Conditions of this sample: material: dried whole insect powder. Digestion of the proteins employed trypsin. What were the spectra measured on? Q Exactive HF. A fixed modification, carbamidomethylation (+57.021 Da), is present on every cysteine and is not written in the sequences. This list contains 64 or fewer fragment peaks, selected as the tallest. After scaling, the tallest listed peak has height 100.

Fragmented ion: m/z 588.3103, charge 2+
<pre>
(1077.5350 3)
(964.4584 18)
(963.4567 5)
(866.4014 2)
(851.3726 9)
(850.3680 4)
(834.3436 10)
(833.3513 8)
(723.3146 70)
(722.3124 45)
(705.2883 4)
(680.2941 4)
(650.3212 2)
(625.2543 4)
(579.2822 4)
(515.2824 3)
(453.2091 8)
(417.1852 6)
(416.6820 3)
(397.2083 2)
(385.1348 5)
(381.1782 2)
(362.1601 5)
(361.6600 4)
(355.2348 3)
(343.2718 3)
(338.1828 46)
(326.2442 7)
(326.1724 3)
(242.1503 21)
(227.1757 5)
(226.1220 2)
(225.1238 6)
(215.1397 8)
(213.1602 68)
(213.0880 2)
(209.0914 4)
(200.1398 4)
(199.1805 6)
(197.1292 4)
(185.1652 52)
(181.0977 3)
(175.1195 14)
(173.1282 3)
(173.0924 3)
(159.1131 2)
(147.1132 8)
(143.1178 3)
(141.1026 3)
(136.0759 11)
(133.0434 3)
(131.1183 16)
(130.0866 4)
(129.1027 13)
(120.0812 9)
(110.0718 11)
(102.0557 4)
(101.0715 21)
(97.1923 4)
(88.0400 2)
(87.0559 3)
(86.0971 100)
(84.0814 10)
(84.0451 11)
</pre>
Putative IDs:
#1 VLLQPGDDYR | confident, 99%
Chemical formula: C52H82N14O17
Precursor error: +6.6 ppm
From protein: Vitellogenin B (A0A4Y5R7W2)
Location: 1186-1195
Residues the ladder does not order: V1-L2, G6-D7
Fragment assignments: {"84.05": "imm Q-NH3", "86.10": "imm L/I", "88.04": "imm D", "101.07": "imm Q", "136.08": "imm Y", "175.12": "y_1", "185.17": "a_2", "199.18": "int LL-CO", "213.16": "b_2", "227.18": "int LL", "242.15": "int LQ", "326.24": "b_3", "338.18": "y_2", "355.23": "int LLQ", "361.66": "y_6++", "385.13": "int PGDD", "416.68": "y_7-H2O++", "453.21": "y_3", "625.25": "y_5", "705.29": "y_6-NH3", "722.31": "y_6", "833.35": "y_7-NH3", "850.37": "y_7", "963.46": "y_8"}